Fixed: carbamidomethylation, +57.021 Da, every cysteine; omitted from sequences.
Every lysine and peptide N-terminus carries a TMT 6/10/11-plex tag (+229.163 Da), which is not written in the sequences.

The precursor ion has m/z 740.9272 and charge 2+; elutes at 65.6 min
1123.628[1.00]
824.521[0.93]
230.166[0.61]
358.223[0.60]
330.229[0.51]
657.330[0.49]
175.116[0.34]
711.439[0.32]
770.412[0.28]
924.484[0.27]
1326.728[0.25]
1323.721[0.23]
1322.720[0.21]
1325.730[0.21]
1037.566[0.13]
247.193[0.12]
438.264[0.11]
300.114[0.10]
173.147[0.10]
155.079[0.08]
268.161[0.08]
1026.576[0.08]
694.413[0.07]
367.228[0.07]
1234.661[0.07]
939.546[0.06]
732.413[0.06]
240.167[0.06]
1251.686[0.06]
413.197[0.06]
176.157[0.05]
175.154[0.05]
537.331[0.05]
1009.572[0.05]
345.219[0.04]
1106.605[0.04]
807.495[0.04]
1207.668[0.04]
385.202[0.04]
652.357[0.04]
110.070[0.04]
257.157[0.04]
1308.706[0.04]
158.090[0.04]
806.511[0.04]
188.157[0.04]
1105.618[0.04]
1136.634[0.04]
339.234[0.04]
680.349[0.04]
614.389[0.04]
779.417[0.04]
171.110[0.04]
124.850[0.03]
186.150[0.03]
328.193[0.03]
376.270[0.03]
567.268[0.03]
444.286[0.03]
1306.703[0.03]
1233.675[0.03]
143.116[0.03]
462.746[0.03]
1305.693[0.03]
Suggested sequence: QPSDLPGIVAVR 99%
PTMs: only the fixed ones | Monoisotopic mass: 1479.8612 Da | Intensity explained: 78% | Bond coverage: 11 of 11 | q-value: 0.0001 | Protein: Calpain-5 (Capn5, O08688) | Taxon: Mus musculus | Measured neutral mass: 1479.840 Da | Order taken from the database: none
Labelled peaks:
y11: 1123.628
y8: 824.521
intact tag: 230.166
b1: 358.223
a1: 330.229
b4: 657.330
y1: 175.116
y7: 711.439
b5: 770.412
b7: 924.484
b8: 1037.566
int(PGIVA): 438.264
int(PSD): 300.114
int(PG): 155.079
int(LPG): 268.161
y10: 1026.576
y7-NH3: 694.413
int(PGIV): 367.228
y9: 939.546
p-NH3++: 732.413
int(PSDL): 413.197
int(PGIVAV): 537.331
a8: 1009.572
y3: 345.219
y11-NH3: 1106.605
y8-NH3: 807.495
b10: 1207.668
y2-NH3: 257.157
y1-NH3: 158.090
y11-H2O: 1105.618
b9: 1136.634
y6: 614.389
int(GI): 171.110
y3-NH3: 328.193
int(PSDLPG): 567.268
y4: 444.286
int(GI-CO): 143.116

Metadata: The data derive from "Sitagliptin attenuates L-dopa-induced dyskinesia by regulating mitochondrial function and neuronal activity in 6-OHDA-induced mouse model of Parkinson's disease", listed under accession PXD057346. Source organism: Mus musculus. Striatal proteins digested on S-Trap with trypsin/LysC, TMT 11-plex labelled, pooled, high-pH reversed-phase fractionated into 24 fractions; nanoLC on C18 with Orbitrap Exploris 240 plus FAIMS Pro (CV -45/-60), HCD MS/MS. Proteolysis: trypsin. Measured on Orbitrap Exploris 240 (HCD).